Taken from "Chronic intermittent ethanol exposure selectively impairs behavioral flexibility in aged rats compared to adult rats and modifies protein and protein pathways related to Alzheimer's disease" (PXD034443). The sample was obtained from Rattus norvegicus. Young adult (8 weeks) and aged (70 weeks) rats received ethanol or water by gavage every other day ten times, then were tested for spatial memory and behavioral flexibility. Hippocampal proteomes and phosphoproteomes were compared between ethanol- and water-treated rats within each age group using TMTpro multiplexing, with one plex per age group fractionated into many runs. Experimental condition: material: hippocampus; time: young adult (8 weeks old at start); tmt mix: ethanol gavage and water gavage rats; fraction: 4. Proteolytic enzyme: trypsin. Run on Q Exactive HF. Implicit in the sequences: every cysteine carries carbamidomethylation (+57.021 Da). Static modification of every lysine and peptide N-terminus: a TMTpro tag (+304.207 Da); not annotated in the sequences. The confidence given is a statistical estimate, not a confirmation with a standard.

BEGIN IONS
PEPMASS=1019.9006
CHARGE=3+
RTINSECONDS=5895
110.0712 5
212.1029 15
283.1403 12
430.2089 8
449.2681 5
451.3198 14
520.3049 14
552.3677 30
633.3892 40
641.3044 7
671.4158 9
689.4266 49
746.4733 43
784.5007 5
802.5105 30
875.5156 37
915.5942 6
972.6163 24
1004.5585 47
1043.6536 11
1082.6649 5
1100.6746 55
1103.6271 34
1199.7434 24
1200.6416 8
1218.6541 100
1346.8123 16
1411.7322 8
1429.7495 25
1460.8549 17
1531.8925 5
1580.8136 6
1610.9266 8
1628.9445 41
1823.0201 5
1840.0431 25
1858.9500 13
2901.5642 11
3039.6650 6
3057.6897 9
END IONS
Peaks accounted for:
mz,ion
451.3198,y1
552.3677,y2
689.4266,y3
802.5105,y4
915.5942,y5
972.6163,y6
1043.6536,y7
1100.6746,y8
1199.7434,y9
1346.8123,y10
1460.8549,y11
1531.8925,y12
1628.9445,y13
1840.0431,y15
449.2681,b2
520.3049,b3
633.3892,b4
746.4733,b5
875.5156,b6
1004.5585,b7
1103.6271,b8
1218.6541,b9
1429.7495,b11
1858.9500,b15
671.4158,y3-H2O
784.5007,y4-H2O
1082.6649,y8-H2O
1610.9266,y13-H2O
1823.0201,y15-NH3
1200.6416,b9-H2O
1411.7322,b11-H2O
1580.8136,b13-NH3
3057.6897,p
212.1029,int. PN
283.1403,int. NPA
430.2089,int. PANF
641.3044,int. PNPANF
110.0712,imm. H
Likeliest peptide: GSALLEEVDPNPANFVGAGIIHTK (99%)
Modified residues: only the fixed ones; Molecular formula: C125[13C]14H223N31[15N]4O41; Calculated mass: 3056.6792 Da; Mass error: +0.3 ppm; Backbone bonds with an ion: 21 of 23; Protein match: AP-2 complex subunit alpha-2 (Ap2a2, P18484); Position in protein: 873-896; Organism: Rattus norvegicus; Residues the ladder does not order: G1-S2, P10-N11